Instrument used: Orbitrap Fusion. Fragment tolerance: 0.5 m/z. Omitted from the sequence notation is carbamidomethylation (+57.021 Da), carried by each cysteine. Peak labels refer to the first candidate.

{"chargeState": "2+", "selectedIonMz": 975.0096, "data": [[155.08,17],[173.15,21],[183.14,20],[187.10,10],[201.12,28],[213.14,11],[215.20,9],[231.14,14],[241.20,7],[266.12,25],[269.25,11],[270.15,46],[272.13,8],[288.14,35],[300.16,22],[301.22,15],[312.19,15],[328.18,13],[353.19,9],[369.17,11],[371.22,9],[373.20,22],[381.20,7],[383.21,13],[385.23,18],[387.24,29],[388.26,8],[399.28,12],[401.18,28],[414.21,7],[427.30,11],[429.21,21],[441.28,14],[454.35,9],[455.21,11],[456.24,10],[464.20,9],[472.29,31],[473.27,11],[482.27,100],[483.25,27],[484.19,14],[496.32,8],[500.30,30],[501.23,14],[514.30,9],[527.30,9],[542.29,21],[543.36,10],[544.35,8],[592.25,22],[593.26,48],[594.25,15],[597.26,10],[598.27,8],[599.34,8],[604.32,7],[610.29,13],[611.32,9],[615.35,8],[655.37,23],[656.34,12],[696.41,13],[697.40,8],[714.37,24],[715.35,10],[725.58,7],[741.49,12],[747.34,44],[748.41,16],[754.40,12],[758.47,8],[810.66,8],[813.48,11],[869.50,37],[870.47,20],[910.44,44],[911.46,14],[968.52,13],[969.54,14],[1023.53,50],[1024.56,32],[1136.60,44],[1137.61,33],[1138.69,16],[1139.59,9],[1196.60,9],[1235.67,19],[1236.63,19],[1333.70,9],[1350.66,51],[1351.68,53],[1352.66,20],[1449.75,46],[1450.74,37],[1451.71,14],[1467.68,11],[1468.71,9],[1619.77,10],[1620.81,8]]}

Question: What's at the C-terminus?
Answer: Lysine [K].

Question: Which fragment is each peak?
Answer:
| m/z | ion |
|---|---|
| 155.08 | y1 +K[Label:13C(6)15N(2)] |
| 270.15 | y2 +D |
| 385.23 | y3 +D |
| 482.27 | y4 +P |
| 610.29 | y5 +Q |
| 747.34 | y6 +H |
| 910.44 | y7 +Y |
| 1023.53 | y8 +L |
| 1136.60 | y9 +I |
| 1235.67 | y10 +V |
| 1350.66 | y11 +D |
| 1449.75 | y12 +V |
| 1619.77 | y14 +GL |
| 810.66 | y14 2+ |
| 201.12 | b2 +VT |
| 387.24 | b4 +EG |
| 500.30 | b5 +L |
| 599.34 | b6 +V |
| 714.37 | b7 +D |
| 813.48 | b8 +V |
| 1467.68 | b13 |
| 464.20 | y4-H2O |
| 592.25 | y5-H2O |
| 593.26 | y5-NH3 |
| 1333.70 | y11-NH3 |
| 183.14 | b2-H2O |
| 312.19 | b3-H2O |
| 369.17 | b4-H2O |
| 696.41 | b7-H2O |
| 173.15 | a2 |
| 472.29 | a5 |
| 388.26 | b4 isotope |
| 483.25 | y4 isotope |
| 501.23 | b5 isotope |
| 594.25 | y5-NH3 isotope |
| 715.35 | b7 isotope |
| 748.41 | y6 isotope |
| 911.46 | y7 isotope |
| 1024.56 | y8 isotope |
| 1137.61 | y9 isotope |
| 1351.68 | y11 isotope |
| 1450.74 | y12 isotope |
| 1468.71 | b13 isotope |
| 1620.81 | y14 isotope |

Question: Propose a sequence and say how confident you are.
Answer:
1) VTEGLVDVILYHQPDDK[Label:13C(6)15N(2)] | 99%

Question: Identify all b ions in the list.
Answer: b2, b4, b5, b6, b7, b8 and b13.

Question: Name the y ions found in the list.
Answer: y1, y2, y3, y4, y5, y6, y7, y8, y9, y10, y11, y12 and y14.

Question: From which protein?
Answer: Heterogeneous nuclear ribonucleoprotein R (HNRNPR, O43390), residues 269 to 285.

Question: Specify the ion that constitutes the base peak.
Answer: The ion y4 accounts for m/z 482.27: the last 4 residues (PDDK), charge 1+.